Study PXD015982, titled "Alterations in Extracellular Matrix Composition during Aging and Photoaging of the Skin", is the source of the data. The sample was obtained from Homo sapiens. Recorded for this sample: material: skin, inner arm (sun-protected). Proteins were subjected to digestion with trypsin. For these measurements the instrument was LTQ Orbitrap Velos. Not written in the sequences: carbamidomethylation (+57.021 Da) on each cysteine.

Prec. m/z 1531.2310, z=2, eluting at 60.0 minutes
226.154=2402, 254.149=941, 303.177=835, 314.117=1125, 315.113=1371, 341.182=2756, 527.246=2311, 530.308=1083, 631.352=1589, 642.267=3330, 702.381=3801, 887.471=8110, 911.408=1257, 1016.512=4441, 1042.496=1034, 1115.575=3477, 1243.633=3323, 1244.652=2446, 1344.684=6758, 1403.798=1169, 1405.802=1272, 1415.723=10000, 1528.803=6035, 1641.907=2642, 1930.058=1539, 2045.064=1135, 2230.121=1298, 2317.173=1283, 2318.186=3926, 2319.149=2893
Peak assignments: 303.177 (y2 +QR), 530.308 (y4 +NL), 631.352 (y5 +T), 702.381 (y6 +A), 887.471 (y8 +GQ), 1016.512 (y9 +E), 1115.575 (y10 +V), 1243.633 (y11 +Q), 1344.684 (y12 +T), 1415.723 (y13 +A), 1528.803 (y14 +L), 1641.907 (y15 +L), 2230.121 (y21), 2317.173 (y22 +S), 314.117 (b3-H2O), 254.149 (PGV internal), 315.113 (CPG internal), 341.182 (PGVS internal), 527.246 (PGVSGE internal)
Call: EAMCPGVSGEDSSLLLATQVEGQATNLQR, probability 0.99
Chemical formula: C125H209N37O48S2; Error: -0.6 ppm; Precursor neutral mass: 3060.447 Da; Residues the ladder does not order: E1-V7, G9-L14, G22-Q23, N26-L27, Q28-R29